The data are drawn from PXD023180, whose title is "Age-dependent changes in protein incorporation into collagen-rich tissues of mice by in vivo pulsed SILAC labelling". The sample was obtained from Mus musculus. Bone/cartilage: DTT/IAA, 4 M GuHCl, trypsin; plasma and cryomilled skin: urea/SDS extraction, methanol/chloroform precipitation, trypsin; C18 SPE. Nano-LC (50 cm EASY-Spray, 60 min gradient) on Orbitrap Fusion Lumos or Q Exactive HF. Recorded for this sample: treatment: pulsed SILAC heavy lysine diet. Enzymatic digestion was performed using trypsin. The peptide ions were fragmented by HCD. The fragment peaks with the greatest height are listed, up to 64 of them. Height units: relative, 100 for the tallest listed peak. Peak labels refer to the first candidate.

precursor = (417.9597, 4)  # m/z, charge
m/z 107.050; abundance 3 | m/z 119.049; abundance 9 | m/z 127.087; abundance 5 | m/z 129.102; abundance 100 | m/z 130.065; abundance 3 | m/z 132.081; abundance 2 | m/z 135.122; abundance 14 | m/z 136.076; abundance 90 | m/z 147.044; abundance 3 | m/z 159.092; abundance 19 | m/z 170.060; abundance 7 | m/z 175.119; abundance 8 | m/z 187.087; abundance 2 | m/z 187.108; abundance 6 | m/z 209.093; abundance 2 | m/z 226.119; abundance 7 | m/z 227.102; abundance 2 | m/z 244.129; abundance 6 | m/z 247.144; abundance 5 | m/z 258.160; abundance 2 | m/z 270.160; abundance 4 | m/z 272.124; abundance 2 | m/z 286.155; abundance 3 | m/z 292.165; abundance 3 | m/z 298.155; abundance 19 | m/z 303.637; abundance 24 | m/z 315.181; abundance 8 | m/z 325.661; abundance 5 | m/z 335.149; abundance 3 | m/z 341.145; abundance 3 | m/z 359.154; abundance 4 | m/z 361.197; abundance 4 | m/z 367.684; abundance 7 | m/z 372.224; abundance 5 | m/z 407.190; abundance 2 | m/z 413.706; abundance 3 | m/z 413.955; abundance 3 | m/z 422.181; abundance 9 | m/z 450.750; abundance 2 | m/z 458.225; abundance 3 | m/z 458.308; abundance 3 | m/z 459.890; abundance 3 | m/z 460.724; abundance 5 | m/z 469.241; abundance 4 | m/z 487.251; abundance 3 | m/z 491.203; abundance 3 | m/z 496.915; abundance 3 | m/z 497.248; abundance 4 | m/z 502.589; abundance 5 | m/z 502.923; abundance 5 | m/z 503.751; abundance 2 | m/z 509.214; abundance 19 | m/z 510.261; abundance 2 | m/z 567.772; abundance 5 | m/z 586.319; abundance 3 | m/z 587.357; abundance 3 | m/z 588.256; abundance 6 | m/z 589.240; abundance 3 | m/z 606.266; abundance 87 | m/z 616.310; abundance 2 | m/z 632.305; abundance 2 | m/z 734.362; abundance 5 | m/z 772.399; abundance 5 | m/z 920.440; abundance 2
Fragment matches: immonium Y (136.08); y5 (606.27); y5 2+ (303.64); immonium W (159.09); y4 (509.21); y3 (422.18); y1 (175.12); WK internal (315.18); y6 2+ (367.68); y5-H2O (588.26); KD internal (244.13); y9 2+ (567.77); y6 (734.36); KDK internal (372.22); y12 3+ isotope (502.92); y12 3+ (502.59); b5 2+ (325.66); y7 2+ (460.72); DKD internal (359.15); b2 (292.17); y2 (335.15); y11 3+ (459.89); precursor-NH3 4+ (413.71); y5-NH3 (589.24); DKDV internal (458.23); VW internal (286.16); y4-H2O (491.20); KDKD internal (487.25); precursor-NH3 4+ isotope (413.96); VW-CO internal (258.16); y7 (920.44); b5-H2O (632.31); b3 (407.19); y8 2+ (510.26); PSS internal (272.12)
Best candidate: YKDKDVWKPSSC(cam)R, secure, 99%
PTMs: carbamidomethylation on C12
Calculated mass: 1667.8090 Da
Precursor mass error: +0.4 ppm
Bond coverage: 12 of 12
Protein: Collagen alpha-1(II) chain (Col2a1, P28481)
Position in protein: 41-53
Precursor neutral mass: 1667.810 Da
Order not shown by the fragments: none